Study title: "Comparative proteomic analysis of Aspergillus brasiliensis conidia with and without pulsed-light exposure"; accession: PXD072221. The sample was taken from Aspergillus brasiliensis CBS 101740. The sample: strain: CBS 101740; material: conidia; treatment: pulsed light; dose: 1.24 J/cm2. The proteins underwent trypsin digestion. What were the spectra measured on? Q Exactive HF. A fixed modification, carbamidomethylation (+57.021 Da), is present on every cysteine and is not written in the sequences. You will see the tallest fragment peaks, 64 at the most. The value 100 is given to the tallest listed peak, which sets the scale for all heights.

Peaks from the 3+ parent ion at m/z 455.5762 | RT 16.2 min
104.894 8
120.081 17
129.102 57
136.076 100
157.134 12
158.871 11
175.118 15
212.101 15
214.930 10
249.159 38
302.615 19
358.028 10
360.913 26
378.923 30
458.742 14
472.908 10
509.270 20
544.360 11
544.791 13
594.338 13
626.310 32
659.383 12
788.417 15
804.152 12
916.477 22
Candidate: YLATGAEDKQIR
Estimated probability: 99%
Modifications: none; Calculated mass: 1363.7096 Da; Cleavages seen: 7 of 11; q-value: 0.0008; Protein: Transcriptional repressor Tup1 N-terminal domain-containing protein (ASPBRDRAFT_77492, A0A1L9UC97); Taxon: Aspergillus brasiliensis; Residues the ladder does not order: Y1-L2, G5-A6, K9-I11
Labelled peaks:
104.894 8 unknown
120.081 17 unknown
129.102 57 unknown
136.076 100 imm Y
157.134 12 unknown
158.871 11 unknown
175.118 15 y1
212.101 15 unknown
214.930 10 unknown
249.159 38 a2
302.615 19 unknown
358.028 10 unknown
360.913 26 unknown
378.923 30 unknown
458.742 14 y8²⁺
472.908 10 unknown
509.270 20 y9²⁺
544.360 11 y4
544.791 13 y10²⁺
594.338 13 unknown
626.310 32 unknown
659.383 12 y5
788.417 15 y6
804.152 12 unknown
916.477 22 y8